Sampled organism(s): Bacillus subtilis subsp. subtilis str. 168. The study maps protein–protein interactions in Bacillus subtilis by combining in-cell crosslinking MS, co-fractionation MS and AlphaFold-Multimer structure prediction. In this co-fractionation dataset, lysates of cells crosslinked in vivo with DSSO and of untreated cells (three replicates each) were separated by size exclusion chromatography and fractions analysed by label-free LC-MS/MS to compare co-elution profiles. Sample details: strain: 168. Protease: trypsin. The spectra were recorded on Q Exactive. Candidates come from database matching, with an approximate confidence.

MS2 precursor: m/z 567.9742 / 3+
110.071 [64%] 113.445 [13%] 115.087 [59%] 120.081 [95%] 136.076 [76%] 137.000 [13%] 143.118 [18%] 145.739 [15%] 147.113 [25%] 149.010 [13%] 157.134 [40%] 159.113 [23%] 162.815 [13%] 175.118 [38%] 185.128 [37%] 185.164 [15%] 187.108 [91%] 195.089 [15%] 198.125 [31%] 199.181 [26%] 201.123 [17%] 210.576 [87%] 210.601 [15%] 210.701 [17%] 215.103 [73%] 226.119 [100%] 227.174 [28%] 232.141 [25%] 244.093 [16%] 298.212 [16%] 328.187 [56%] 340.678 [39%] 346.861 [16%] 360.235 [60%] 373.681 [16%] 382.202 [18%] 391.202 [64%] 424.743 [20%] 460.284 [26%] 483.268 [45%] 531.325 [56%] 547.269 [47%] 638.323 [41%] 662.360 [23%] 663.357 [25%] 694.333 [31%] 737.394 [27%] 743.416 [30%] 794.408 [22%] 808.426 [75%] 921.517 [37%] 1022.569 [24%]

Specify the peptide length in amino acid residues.
A total of 15 residues.

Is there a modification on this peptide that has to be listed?
No, there is none to report.

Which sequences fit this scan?
PQFIGHTIAVYDGRK
Confidence: 99%

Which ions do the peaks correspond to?
147.113 y1; 360.235 y3; 638.323 y5; 737.394 y6; 808.426 y7; 921.517 y8; 1022.569 y9; 226.119 b2; 340.678 b6^2; 391.202 b7^2; 483.268 b9^2; 794.408 y14-NH3^2; 382.202 b7-H2O^2; 198.125 a2; 157.134 internal IA-CO; 185.128 internal IA; 195.089 internal GH; 110.071 immonium H; 120.081 immonium F; 136.076 immonium Y